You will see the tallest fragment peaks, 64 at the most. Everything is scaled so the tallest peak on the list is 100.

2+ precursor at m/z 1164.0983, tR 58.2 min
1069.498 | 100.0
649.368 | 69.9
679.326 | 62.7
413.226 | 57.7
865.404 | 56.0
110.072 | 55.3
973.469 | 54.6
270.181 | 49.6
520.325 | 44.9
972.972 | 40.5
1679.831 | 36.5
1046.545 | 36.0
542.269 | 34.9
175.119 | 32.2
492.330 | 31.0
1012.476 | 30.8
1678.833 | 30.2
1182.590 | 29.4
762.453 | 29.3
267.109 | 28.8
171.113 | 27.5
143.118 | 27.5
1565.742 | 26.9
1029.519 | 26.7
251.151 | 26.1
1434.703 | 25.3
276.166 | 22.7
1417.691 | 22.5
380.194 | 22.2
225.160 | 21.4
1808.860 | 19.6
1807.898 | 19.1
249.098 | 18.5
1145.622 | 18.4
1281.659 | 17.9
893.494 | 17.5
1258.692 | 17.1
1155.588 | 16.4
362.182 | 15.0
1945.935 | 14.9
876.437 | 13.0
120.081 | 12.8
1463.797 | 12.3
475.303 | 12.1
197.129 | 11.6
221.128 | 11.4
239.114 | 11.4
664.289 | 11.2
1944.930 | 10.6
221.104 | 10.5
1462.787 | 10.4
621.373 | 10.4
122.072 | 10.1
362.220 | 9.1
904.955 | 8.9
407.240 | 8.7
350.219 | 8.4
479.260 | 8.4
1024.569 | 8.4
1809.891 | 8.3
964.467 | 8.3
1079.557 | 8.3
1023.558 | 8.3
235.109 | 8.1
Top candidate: GIVLHELM(ox)HVLGFWHEHTR
Estimated probability: 55%
Could also be: GIVLHELMH(ox)VLGFWHEHTR (prob. 45%)
Same sequence; the site is what is uncertain.
What each peak is under the best match: 110.072 (immonium H); 120.081 (immonium F); 143.118 (a2); 171.113 (b2); 175.119 (y1); 221.104 (int HT-H2O); 239.114 (int HT); 249.098 (int HE-H2O); 251.151 (int LH); 267.109 (int HE); 270.181 (b3); 276.166 (y2); 350.219 (int VLH); 362.182 (int LHE-H2O); 380.194 (int LHE); 407.240 (int HVLG); 413.226 (y3); 479.260 (int VLHE); 492.330 (a5); 520.325 (b5); 542.269 (y4); 621.373 (a6); 649.368 (b6); 679.326 (y5); 762.453 (b7); 865.404 (y6); 964.467 (y15-NH3++); 972.972 (y15++); 973.469 (y15++ isotope); 1012.476 (y7); 1029.519 (y16++); 1046.545 (b9); 1069.498 (y8); 1145.622 (b10); 1155.588 (precursor-NH3++); 1182.590 (y9); 1258.692 (b11); 1281.659 (y10); 1462.787 (b13); 1463.797 (b13 isotope); 1565.742 (y12); 1678.833 (y13); 1679.831 (y13 isotope); 1944.930 (y15); 1945.935 (y15 isotope)

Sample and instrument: Taxonomy: Homo sapiens. The enzyme used for digestion was trypsin. Dissociation method: HCD.